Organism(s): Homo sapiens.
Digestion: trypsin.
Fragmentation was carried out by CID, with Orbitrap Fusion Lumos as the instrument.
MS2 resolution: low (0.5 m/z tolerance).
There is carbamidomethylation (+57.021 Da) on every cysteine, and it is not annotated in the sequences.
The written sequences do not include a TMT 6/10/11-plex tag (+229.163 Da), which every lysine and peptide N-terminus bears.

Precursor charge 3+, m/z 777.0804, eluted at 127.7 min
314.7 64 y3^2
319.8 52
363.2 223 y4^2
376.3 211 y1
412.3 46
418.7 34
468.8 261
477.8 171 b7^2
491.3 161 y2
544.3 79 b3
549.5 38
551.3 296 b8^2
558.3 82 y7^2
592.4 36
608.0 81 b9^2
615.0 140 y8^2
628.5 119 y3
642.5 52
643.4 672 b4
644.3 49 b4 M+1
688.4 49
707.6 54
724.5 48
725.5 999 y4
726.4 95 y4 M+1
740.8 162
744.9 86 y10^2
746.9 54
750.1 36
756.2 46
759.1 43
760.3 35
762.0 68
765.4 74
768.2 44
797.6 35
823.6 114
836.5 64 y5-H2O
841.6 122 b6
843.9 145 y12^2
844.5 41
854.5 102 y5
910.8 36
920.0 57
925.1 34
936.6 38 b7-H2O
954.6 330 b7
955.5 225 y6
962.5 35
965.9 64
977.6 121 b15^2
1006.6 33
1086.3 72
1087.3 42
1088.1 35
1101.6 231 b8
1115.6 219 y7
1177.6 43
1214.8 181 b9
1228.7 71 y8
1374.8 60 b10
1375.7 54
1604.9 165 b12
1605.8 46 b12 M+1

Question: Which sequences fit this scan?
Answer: ENAVPTIFLCTEPHDK
Match confidence: 99%

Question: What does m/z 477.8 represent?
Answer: The peak at m/z 477.8 comes from b7^2, that is, the first 7 residues (ENAVPTI), charge 2+.

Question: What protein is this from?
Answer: THAP domain-containing protein 1 (THAP1, Q9NVV9), residues 74 to 89.

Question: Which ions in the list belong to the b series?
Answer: b3, b4, b6, b7, b8, b9, b10, b12 and b15.